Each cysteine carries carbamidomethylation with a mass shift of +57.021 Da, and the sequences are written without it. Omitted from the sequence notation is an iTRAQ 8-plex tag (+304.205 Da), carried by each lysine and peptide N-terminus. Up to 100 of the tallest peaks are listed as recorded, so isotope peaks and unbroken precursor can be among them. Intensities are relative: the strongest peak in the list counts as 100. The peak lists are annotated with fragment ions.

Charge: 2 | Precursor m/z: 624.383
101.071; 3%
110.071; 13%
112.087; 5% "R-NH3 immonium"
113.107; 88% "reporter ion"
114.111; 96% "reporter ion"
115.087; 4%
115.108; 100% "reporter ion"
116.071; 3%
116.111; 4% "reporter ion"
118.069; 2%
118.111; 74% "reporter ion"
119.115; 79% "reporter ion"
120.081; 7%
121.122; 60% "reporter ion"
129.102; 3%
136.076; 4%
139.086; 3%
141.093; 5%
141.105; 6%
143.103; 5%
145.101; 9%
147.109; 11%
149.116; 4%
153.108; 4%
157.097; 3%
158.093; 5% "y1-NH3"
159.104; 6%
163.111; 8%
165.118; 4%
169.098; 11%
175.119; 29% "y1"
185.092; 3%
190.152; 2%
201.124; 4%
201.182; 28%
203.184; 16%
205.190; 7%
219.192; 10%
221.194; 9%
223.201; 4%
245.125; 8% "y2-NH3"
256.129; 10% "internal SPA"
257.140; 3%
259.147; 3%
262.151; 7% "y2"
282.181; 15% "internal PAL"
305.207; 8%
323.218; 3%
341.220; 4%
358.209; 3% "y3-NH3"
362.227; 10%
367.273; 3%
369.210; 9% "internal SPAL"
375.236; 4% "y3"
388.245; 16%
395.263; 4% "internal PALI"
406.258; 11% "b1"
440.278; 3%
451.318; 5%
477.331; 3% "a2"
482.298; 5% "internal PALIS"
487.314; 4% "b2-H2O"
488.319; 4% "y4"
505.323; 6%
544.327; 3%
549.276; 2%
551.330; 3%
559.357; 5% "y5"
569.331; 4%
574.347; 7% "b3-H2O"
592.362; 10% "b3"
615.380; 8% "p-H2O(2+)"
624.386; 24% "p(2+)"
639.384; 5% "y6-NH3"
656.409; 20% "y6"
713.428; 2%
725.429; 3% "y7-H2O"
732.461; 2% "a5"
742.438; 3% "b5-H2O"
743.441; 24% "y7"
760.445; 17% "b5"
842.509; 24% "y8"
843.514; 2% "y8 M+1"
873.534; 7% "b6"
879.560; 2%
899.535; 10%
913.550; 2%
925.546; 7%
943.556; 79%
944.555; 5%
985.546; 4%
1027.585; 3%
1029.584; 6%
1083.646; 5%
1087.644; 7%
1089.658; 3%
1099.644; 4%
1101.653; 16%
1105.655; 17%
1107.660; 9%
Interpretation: TVSPALISR
Confidence in the match: 99%
Formula: C48[13C]7H98N15[15N]O16 | Cleavages seen: 8 of 8 | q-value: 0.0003 | Neutral mass: 1246.751 Da

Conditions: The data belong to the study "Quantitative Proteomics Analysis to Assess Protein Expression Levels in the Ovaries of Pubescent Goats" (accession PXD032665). The sample material stems from Capra hircus. The digesting enzyme was trypsin. The experiment used Q Exactive HF as its mass spectrometer.